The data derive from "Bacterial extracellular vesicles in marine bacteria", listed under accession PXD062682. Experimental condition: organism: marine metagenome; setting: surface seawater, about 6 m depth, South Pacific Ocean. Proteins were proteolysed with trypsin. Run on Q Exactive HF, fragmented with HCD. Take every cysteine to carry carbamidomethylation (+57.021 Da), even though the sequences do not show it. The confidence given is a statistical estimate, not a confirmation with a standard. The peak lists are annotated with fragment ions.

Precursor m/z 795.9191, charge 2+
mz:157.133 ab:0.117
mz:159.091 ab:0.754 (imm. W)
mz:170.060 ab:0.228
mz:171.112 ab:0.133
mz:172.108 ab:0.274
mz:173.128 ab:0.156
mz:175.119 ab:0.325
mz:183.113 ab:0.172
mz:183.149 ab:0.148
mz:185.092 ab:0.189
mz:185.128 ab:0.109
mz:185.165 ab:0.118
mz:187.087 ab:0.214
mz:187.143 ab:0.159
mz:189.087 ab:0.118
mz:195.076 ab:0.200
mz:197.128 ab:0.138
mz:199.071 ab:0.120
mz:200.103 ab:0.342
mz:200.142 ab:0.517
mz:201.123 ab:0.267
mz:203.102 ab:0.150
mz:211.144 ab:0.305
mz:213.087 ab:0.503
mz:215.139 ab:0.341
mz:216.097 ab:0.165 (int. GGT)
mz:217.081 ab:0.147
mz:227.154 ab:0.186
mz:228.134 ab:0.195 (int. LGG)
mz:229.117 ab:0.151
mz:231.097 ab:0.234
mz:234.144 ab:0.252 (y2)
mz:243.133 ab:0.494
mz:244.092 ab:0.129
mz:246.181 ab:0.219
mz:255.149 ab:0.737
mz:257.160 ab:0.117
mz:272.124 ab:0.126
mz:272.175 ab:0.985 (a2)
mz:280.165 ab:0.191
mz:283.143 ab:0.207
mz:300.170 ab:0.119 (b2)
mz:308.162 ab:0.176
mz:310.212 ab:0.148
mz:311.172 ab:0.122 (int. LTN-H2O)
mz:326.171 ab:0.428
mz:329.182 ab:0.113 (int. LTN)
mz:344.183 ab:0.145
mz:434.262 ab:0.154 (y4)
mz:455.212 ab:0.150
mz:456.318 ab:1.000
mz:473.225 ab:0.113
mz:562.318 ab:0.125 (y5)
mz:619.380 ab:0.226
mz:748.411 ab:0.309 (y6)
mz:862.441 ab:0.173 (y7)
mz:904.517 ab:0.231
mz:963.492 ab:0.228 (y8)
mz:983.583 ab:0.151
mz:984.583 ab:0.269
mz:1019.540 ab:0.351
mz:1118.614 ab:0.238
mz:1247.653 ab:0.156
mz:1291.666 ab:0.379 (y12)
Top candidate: WLGGTLTNWQTVSK
Estimated probability: 0.99
Calculated mass: 1589.8202 Da | Error: +2.2 ppm | Share of listed intensity explained: 25% | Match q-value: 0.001